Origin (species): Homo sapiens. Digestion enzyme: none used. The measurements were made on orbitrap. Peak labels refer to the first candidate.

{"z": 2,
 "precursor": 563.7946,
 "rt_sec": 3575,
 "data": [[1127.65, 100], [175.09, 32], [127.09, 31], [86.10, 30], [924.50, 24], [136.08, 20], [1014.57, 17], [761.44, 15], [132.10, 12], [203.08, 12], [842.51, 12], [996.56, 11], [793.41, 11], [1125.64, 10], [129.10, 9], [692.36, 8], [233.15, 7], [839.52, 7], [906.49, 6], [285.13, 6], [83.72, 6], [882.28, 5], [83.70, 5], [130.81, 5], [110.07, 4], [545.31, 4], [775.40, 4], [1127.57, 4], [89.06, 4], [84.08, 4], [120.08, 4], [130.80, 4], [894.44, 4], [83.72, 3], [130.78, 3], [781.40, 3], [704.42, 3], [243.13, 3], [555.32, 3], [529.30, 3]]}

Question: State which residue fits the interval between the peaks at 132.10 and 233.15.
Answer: The distance between the peaks is 101.05, which fits the residue mass of threonine (T), 101.05.

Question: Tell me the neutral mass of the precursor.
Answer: From (m/z − 1.00728) × 2 we get 1125.575 Da.

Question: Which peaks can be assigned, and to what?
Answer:
- Imm-K-NH3, 84.08
- Imm-L/I, 86.10
- y1+, 132.10
- Imm-Y, 136.08
- a2+, 175.09
- b2+, 203.08
- y2+, 233.15
- y6+, 704.42
- y7+, 761.44
- b8+, 894.44
- y8-H2O+, 906.49
- y8+, 924.50

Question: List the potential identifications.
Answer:
1) AMYGTKLETI - 99%

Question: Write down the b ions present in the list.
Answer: b2 and b8.

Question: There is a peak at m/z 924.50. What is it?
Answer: The ion at m/z 924.50 is y8+, corresponding to the last 8 residues (YGTKLETI), charge 1+.

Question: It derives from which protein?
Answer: Peripheral plasma membrane protein CASK (CASK, O14936), residues 814 to 823.